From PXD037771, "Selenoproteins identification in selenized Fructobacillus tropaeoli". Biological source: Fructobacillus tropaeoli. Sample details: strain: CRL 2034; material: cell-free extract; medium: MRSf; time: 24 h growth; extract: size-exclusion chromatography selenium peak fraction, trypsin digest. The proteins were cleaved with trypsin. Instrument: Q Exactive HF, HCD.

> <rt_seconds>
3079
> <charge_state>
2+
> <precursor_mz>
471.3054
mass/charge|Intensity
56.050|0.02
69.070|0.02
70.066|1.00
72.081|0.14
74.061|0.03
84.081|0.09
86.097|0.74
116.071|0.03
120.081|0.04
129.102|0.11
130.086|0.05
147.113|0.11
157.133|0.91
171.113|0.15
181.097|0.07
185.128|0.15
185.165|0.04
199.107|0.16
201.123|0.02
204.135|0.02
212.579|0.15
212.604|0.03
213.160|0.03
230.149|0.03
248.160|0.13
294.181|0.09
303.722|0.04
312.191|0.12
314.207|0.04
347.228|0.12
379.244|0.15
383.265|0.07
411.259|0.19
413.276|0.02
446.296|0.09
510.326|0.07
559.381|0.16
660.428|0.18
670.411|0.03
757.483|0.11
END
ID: AIPTLVVTK - 99%
Modifications: none
Calculated monoisotopic mass: 940.5957 Da
Precursor mass error: +0.6 ppm
Explained intensity: 92%
Cleavages seen: 7 of 8
From protein: Thioredoxin (FTRO_0012760, A0A3F3HC46)
Location: 72-80
Observed mass: 940.596 Da
Identified fragments:
- y1 +K, 147.113
- y2 +T, 248.160
- y3 +V, 347.228
- y4 +V, 446.296
- y5 +L, 559.381
- y6 +T, 660.428
- y7 +P, 757.483
- y7 2+, 379.244
- b2 +AI, 185.128
- y1-H2O, 129.102
- y1-NH3, 130.086
- y2-H2O, 230.149
- a2, 157.133
- int(PT-CO), 171.113
- int(PT-H2O), 181.097
- int(LV-CO), 185.165
- int(PT), 199.107
- int(VT), 201.123
- int(LV), 213.160
- int(IPT-H2O), 294.181
- int(IPT), 312.191
- int(TLV), 314.207
- int(PTLV), 411.259
- int(TLVV), 413.276
- int(PTLVV), 510.326
- Imm-P, 70.066
- Imm-V, 72.081
- Imm-T, 74.061
- Imm-K-NH3, 84.081
- Imm-L/I, 86.097